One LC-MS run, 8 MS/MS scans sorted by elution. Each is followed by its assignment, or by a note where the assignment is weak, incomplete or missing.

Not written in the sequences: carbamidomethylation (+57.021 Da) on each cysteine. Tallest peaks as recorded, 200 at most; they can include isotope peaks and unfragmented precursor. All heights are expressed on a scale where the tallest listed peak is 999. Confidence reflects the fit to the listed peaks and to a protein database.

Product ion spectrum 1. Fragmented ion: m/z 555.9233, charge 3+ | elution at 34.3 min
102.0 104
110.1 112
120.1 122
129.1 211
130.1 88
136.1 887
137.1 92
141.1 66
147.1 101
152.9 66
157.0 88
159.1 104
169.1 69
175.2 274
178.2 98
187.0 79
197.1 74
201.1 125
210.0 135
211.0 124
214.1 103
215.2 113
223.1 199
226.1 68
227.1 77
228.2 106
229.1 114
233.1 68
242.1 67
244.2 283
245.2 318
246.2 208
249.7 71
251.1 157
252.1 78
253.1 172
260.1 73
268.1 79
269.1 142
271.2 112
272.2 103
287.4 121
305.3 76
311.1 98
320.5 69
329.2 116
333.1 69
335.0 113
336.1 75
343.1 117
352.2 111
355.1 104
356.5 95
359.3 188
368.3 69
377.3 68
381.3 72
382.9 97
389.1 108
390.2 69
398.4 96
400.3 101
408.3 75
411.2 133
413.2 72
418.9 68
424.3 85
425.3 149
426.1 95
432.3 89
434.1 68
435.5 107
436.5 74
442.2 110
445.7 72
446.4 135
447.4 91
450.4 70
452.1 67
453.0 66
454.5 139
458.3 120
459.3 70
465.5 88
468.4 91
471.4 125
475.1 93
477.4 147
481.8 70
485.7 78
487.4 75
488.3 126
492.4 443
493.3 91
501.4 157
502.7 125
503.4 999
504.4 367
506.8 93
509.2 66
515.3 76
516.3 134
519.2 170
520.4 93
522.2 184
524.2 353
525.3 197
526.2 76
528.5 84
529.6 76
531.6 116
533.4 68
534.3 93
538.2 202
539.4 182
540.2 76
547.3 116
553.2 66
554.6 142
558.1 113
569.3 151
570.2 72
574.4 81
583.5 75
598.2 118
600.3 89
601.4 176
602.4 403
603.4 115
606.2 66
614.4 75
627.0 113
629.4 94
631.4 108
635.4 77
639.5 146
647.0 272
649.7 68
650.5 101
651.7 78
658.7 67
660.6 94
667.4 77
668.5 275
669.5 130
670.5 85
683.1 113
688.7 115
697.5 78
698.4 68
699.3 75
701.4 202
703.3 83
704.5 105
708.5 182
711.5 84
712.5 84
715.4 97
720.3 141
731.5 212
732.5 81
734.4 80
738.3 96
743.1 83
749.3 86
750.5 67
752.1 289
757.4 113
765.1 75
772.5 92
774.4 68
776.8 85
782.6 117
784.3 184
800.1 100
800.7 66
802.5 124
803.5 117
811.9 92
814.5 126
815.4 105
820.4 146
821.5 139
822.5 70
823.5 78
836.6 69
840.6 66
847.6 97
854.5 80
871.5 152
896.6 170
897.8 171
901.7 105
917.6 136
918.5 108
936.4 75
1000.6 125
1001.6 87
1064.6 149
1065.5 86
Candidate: YSVDHM[Oxidation]N[Deamidated]AEVGSIAR
Estimated confidence: 0.95
Backbone bonds with an ion: 13 of 14
Matched peaks: 110.1: immonium H | 136.1: immonium Y | 175.2: y1 | 223.1: a2 | 228.2: y2-18 | 246.2: y2 | 251.1: b2 | 359.3: y3 | 446.4: y4 | 468.4: b8^2 | 503.4: y5 | 504.4: y5 isotope | 601.4: y11^2 | 602.4: y6 | 603.4: y6 isotope | 708.5: y13^2 | 731.5: y7 | 732.5: y7 isotope | 749.3: b6 | 752.1: y14^2 | 802.5: y8 | 917.6: y9 | 1064.6: y10 | 1065.5: y10 isotope

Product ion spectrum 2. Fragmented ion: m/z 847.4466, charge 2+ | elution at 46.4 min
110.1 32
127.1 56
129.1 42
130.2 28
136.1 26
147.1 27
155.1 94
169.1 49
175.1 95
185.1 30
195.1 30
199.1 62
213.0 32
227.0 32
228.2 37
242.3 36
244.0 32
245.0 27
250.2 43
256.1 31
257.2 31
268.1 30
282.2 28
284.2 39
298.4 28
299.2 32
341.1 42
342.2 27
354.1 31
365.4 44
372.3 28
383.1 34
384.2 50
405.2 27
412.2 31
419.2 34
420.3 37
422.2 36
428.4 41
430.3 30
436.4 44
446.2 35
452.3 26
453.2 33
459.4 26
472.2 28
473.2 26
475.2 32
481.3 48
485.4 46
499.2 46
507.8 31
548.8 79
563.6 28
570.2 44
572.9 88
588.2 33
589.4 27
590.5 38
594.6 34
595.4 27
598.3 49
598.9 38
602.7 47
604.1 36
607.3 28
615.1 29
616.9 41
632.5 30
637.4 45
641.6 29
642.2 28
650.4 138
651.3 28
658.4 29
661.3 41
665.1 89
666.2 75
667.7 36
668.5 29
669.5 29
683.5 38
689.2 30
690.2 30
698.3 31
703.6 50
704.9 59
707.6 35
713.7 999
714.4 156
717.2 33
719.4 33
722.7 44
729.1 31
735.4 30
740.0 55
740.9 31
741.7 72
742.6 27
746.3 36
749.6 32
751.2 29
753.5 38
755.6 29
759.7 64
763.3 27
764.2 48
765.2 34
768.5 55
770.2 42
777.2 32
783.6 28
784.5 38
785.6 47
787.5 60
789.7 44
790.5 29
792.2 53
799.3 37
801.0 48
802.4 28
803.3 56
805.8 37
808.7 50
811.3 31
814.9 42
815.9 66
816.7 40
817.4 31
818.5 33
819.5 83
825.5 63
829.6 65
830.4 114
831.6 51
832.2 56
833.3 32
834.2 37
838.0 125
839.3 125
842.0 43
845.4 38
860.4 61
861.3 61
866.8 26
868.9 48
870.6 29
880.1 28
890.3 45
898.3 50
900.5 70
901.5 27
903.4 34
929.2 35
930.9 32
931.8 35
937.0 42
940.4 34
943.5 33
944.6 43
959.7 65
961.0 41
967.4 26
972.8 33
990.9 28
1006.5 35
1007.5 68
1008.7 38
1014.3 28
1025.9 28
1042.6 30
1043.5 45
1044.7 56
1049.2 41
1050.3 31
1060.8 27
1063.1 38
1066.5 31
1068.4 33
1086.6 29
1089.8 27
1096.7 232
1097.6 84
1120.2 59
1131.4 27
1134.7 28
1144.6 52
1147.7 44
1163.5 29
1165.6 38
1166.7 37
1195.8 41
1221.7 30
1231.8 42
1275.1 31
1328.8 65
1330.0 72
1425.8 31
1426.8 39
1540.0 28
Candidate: GPLPPSHFAAGLQSASR via the M+1 peak
Estimated confidence: 0.99
Backbone bonds with an ion: 9 of 16
Matched peaks: 110.1: immonium H | 127.1: a2 | 155.1: b2 | 175.1: y1 | 250.2: b3-18 | 420.3: y4 | 572.9: y11^2 | 661.3: y6 | 665.1: y13^2 | 713.7: y14^2 | 838.0: prec-18^2 | 860.4: y9 | 1007.5: y10 | 1144.6: y11 | 1328.8: y13 | 1425.8: y14

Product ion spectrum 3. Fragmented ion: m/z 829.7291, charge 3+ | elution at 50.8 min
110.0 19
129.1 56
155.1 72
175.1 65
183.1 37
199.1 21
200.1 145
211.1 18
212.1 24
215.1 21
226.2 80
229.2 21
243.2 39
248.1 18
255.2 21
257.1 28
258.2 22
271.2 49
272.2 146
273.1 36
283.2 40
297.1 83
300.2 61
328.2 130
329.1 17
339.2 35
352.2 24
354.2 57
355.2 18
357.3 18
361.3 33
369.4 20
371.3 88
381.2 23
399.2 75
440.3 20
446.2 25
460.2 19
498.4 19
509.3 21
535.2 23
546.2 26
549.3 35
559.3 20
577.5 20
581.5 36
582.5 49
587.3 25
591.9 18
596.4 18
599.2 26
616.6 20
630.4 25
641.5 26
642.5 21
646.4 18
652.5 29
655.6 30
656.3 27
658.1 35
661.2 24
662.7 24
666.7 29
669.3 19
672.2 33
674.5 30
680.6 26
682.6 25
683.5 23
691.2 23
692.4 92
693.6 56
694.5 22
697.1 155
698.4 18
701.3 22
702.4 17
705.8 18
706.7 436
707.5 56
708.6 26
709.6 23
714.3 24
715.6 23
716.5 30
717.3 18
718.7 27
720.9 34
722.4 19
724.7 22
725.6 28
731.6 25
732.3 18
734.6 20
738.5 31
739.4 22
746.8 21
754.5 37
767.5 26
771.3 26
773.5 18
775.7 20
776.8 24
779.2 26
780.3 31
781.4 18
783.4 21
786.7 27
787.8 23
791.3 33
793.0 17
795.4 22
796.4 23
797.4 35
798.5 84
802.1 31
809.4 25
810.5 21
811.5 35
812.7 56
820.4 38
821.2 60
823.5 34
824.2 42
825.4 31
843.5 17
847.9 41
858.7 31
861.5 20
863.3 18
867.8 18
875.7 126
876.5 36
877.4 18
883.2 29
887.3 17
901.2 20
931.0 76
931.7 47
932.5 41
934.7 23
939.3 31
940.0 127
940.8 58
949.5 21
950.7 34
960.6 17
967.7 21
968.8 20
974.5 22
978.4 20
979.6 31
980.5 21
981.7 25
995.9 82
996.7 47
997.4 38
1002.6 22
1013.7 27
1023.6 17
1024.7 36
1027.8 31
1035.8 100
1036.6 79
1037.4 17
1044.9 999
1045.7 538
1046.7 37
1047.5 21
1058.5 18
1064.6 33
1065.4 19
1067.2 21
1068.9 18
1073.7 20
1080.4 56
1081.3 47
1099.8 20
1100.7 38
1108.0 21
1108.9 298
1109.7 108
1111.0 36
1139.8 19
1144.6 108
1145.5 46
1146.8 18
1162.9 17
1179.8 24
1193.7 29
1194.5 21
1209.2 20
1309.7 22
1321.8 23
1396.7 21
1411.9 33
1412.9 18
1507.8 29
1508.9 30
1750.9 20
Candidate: AGAAGAPIQGGQGEKEDEQPSFWR via the M+1 peak
Estimated confidence: 0.90
Could also be: AGAAGAPIQ[Deamidated]GGQGEKEDEQPSFWR [0.05]
Backbone bonds with an ion: 13 of 23
Matched peaks, taking the likeliest candidate: 129.1: b2 | 175.1: y1 | 200.1: b3 | 271.2: b4 | 328.2: b5 | 361.3: y2 | 371.3: a6 | 381.2: b6-18 | 399.2: b6 | 692.4: y5 | 697.1: y18^3 | 820.4: y6 | 875.7: y15^2 | 949.5: y7 | 995.9: y17^2 | 1035.8: y18-18^2 | 1044.9: y18^2 | 1064.6: y8 | 1065.4: y8 isotope | 1108.9: y20^2

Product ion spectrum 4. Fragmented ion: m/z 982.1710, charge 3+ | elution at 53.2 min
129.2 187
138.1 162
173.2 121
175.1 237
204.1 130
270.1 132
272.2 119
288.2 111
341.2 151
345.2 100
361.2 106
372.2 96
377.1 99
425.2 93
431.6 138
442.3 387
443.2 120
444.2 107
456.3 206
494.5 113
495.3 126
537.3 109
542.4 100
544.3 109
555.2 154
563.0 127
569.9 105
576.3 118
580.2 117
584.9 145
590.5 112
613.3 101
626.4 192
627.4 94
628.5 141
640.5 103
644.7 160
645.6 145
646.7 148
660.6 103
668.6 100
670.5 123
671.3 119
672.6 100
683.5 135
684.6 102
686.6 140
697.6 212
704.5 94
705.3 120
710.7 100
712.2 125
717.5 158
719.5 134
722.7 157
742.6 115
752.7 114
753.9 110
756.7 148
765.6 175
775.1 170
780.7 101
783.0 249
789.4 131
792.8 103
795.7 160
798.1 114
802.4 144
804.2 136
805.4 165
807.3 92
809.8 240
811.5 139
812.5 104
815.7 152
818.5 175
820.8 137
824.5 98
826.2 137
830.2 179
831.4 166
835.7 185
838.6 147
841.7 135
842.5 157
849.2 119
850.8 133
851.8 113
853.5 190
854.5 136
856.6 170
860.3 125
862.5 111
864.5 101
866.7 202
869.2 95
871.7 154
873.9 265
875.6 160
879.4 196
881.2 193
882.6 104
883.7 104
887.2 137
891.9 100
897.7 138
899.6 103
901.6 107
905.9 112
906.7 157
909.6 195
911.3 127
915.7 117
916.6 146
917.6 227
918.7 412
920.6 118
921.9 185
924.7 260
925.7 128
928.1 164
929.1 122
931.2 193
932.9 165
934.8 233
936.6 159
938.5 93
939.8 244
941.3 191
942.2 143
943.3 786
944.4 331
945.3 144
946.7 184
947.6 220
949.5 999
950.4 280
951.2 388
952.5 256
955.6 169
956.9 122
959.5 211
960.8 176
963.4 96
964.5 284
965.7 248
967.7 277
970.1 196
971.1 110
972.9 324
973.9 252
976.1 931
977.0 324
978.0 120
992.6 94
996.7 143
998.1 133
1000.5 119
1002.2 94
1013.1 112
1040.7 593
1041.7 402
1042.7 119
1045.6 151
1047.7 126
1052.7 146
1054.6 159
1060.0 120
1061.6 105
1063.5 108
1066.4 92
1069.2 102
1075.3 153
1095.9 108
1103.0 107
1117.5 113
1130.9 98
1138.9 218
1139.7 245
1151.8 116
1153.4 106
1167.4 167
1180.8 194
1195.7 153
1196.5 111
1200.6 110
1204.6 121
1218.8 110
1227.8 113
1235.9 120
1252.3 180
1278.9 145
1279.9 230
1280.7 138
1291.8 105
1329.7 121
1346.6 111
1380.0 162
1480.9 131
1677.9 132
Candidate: ISSVSGHGISTGENHTAQQQLQQLPGLR via the M+1 peak
Estimated confidence: 0.75
Could also be: ISSVSGHGISTGEN[Deamidated]HTAQQQLQQLPGLR [0.15]; ISSVSGHGISTGENHTAQ[Deamidated]QQLQQLPGLR [0.05]
Matched peaks, taking the likeliest candidate: 173.2: a2 or y3^2 | 175.1: y1 | 288.2: y2 or b3 | 345.2: y3 | 442.3: y4 | 443.2: y4 isotope | 683.5: y6 | 783.0: b16^2 | 811.5: y7 | 866.7: y15^2 | 882.6: b18^2 | 924.7: y8 | 925.7: y8 isotope | 931.2: y16^2 | 946.7: b19^2 | 959.5: y17^2 | 976.1: prec-18^3 | 1052.7: y9 | 1180.8: y10 | 1235.9: y23^2 | 1480.9: y13

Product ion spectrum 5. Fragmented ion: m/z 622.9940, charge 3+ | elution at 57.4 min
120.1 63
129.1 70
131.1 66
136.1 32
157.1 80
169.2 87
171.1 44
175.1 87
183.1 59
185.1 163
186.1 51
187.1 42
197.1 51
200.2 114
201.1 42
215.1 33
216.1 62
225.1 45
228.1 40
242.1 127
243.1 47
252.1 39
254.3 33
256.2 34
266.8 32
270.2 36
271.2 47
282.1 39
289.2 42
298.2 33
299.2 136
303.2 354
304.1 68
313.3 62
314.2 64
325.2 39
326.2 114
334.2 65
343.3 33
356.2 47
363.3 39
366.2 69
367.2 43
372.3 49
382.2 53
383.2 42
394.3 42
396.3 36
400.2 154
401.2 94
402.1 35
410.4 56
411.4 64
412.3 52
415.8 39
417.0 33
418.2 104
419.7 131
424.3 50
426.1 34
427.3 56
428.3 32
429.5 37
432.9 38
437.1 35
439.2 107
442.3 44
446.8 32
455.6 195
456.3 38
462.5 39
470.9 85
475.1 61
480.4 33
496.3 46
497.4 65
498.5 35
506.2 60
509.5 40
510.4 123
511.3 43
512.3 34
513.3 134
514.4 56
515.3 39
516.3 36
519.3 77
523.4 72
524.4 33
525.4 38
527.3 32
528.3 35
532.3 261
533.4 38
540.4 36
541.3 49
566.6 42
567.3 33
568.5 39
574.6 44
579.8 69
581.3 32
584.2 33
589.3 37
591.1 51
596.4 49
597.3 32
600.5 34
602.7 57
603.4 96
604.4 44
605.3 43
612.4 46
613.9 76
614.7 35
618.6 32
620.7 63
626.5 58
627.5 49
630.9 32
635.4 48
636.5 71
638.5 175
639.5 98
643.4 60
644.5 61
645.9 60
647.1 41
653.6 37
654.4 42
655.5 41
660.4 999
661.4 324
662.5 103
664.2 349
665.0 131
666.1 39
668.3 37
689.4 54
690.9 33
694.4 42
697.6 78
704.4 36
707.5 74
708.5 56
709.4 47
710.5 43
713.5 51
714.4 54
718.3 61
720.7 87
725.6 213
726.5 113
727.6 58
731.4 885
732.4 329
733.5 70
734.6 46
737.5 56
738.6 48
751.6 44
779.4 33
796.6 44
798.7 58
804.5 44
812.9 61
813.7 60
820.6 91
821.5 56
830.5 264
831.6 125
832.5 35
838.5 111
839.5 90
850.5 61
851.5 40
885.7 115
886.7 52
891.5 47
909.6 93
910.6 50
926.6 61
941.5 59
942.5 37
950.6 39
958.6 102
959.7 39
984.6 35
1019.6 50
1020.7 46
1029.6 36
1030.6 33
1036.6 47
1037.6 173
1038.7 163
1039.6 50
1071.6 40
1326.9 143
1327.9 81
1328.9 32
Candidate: LASQPVELAQVAGANN[Deamidated]GAR
Estimated confidence: 0.95
Backbone bonds with an ion: 14 of 18
Matched peaks: 175.1: y1 | 185.1: b2 | 303.2: y3 | 400.2: b4 | 418.2: y4 | 455.6: b9^2 | 497.4: b5 | 510.4: b10-18^2 | 532.3: y5 | 533.4: y5 isotope | 596.4: b6 | 603.4: y6 | 660.4: y7 | 661.4: y7 isotope | 731.4: y8 | 732.4: y8 isotope | 820.6: b8-18 | 830.5: y9 | 831.6: y9 isotope | 838.5: b8 | 909.6: b9 | 910.6: b9 isotope | 958.6: y10 | 959.7: y10 isotope | 1029.6: y11 | 1037.6: b10

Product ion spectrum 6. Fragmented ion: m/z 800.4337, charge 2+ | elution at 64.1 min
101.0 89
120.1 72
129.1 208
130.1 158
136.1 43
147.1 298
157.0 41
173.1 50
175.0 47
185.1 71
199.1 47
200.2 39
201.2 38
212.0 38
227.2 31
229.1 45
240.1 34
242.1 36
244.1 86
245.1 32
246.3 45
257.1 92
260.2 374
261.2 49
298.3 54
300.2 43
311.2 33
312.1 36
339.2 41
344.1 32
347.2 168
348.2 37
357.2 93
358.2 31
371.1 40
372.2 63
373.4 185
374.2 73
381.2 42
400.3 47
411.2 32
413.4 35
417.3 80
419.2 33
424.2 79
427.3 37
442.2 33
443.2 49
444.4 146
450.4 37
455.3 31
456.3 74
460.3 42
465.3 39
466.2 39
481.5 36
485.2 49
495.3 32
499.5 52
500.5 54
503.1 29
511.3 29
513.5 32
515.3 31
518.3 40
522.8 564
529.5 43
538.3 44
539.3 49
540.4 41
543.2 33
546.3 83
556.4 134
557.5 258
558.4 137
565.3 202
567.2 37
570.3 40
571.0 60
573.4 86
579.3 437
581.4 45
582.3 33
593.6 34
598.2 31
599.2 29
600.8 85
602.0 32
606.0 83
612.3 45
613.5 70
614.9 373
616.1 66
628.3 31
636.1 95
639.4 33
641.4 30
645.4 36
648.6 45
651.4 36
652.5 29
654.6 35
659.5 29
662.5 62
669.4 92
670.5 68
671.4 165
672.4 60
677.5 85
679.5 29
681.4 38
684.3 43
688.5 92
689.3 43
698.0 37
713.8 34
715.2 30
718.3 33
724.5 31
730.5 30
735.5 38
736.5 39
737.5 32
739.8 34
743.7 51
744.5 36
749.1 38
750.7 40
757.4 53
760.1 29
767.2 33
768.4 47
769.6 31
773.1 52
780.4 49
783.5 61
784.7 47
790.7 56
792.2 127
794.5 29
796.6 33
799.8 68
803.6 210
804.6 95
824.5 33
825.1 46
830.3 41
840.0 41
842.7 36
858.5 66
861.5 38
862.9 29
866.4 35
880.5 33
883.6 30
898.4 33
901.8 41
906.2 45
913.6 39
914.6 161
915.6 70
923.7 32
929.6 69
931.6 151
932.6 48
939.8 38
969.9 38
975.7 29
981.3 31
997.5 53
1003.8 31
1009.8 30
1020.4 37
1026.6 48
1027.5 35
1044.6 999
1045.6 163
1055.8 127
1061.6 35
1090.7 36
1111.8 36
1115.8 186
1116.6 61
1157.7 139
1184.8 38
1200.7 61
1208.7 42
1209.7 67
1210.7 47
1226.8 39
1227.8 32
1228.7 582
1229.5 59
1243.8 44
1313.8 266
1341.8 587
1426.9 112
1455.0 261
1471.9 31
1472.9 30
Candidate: LDQQALQN[Deamidated]DLITVK
Estimated confidence: 0.95
Backbone bonds with an ion: 11 of 13
Matched peaks: 129.1: y1-18 | 147.1: y1 | 246.3: y2 | 339.2: b3-18 | 347.2: y3 | 357.2: b3 | 358.2: b3 isotope | 460.3: y4 | 485.2: b4 | 522.8: y9^2 | 538.3: b5-18 | 539.3: b5-17 | 556.4: b5 | 573.4: y5 | 641.4: a6 | 651.4: b6-18 | 669.4: b6 | 671.4: y6-17 | 672.4: y6-17 isotope | 677.5: y12-18^2 | 688.5: y6 | 689.3: y6 isotope | 780.4: b7-17 | 803.6: y7 | 804.6: y7 isotope | 913.6: y8-18 | 914.6: y8-17 | 915.6: y8-17 isotope | 931.6: y8 | 932.6: y8 isotope | 1044.6: y9 | 1045.6: y9 isotope | 1115.8: y10 | 1116.6: y10 isotope | 1243.8: y11

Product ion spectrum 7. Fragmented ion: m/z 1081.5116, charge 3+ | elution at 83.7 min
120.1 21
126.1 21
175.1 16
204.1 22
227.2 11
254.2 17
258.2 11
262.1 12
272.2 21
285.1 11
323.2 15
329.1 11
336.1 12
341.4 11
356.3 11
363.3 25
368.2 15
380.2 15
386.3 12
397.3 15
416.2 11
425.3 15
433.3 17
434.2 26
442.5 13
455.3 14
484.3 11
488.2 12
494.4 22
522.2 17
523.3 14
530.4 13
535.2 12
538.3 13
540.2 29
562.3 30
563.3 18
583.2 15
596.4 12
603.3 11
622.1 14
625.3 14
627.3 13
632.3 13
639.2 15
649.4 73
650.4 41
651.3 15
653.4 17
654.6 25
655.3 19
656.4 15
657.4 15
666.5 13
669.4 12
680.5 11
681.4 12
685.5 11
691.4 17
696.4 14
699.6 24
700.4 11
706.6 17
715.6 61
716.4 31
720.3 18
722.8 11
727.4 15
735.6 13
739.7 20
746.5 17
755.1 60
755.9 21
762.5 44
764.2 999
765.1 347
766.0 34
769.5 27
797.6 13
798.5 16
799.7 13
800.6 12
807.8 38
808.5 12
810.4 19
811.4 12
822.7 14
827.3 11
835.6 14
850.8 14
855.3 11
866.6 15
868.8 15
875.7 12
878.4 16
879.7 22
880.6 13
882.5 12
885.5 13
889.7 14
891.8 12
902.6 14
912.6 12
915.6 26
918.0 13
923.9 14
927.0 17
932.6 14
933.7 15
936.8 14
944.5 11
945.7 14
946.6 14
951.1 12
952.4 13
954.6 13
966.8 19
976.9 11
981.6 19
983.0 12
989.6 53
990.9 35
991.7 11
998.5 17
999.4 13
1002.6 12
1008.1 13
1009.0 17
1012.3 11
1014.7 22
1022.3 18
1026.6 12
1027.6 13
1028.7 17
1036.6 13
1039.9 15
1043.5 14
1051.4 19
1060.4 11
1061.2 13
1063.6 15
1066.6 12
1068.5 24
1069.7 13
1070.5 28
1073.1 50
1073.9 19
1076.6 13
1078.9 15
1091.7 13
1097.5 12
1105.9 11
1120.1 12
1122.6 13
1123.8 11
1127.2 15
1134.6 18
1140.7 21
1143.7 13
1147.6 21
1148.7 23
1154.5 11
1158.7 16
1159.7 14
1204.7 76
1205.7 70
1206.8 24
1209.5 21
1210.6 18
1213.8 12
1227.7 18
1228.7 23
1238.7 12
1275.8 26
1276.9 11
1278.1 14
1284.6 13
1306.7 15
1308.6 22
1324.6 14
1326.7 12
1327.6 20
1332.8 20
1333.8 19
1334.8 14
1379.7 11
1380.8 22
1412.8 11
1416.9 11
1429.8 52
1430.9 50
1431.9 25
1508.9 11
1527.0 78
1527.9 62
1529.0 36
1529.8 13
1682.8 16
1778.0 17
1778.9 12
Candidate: GFGYDIDDDSASVAASGSPPGAGGTGGLLSQASTR via the M+1 peak
Estimated confidence: 0.90
Backbone bonds with an ion: 14 of 34
Matched peaks: 120.1: immonium F | 363.3: y3 | 434.2: y4 | 540.2: b5 | 562.3: y5 | 649.4: y6 | 650.4: y6 isotope | 715.6: y16^2 | 755.1: y17-18^2 | 762.5: y7 | 764.2: y17^2 | 879.7: y20^2 | 989.6: y10 | 1147.6: y12 | 1204.7: y13 | 1205.7: y13 isotope | 1228.7: y28-18^2 | 1275.8: y14 | 1276.9: y14 isotope | 1332.8: y15 | 1333.8: y15 isotope | 1429.8: y16 | 1430.9: y16 isotope | 1527.0: y17 | 1527.9: y17 isotope

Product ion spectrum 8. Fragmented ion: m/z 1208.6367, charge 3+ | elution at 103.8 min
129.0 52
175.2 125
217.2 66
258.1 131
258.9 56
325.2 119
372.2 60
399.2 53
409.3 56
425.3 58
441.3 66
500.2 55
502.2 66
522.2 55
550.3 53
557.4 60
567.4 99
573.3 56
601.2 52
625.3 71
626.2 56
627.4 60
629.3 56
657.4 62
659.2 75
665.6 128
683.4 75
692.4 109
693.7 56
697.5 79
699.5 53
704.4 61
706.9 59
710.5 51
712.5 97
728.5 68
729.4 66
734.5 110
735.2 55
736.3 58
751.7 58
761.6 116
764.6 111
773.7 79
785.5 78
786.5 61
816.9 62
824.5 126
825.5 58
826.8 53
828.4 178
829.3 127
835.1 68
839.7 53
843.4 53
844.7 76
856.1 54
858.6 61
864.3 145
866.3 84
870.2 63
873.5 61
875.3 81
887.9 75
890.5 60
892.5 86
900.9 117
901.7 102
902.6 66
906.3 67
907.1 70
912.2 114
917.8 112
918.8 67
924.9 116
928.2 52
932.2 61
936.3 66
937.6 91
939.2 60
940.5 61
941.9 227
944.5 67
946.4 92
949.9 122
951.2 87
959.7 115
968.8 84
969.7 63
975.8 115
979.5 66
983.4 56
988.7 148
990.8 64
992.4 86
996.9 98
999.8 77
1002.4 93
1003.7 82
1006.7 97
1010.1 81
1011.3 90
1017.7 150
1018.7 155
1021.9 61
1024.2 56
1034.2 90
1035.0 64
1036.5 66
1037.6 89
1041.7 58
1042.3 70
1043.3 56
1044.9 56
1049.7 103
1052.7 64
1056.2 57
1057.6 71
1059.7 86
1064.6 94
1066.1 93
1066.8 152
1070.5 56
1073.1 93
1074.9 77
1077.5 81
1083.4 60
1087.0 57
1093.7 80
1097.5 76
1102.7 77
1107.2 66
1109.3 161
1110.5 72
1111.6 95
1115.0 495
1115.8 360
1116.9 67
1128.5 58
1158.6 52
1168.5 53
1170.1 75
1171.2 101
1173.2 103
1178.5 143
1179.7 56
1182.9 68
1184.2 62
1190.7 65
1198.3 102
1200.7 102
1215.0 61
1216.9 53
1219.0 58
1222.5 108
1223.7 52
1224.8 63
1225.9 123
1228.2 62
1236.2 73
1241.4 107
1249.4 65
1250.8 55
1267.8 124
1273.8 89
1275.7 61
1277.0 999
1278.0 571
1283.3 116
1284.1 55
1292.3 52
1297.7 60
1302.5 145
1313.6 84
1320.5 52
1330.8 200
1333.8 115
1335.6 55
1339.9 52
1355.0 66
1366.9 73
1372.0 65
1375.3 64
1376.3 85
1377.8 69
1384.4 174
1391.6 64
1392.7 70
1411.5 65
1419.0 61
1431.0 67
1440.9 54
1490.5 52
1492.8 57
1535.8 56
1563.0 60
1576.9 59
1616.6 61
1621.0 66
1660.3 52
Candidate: EQIEEVETLPVQPPPPLAPIDVESDDIDLLRR via the M+1 peak
Estimated confidence: 0.90
Backbone bonds with an ion: 16 of 31
Matched peaks: 175.2: y1 | 258.1: b2 | 500.2: b4 | 557.4: y4 | 629.3: b5 | 728.5: b6 | 785.5: y6 | 864.3: y15^2 | 892.5: b16^2 | 975.8: b18-18^2 | 1017.7: y18^2 | 1066.1: y19^2 | 1102.7: y9 | 1115.0: y20^2 | 1267.8: b11 | 1277.0: y23^2 | 1330.8: y11 | 1492.8: b13

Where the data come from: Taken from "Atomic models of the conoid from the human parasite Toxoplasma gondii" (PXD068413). The sample is from Toxoplasma gondii. Cryo-EM structures of the Toxoplasma gondii conoid complexes were determined and conoid proteins identified. Proteomics of isolated conoid preparations (gel-separated, pooled sections) supported protein identification; a single run is deposited. Proteolysis was carried out with trypsin. The data come from Orbitrap Eclipse. Fragment masses are of low resolution, good to about 0.5 m/z.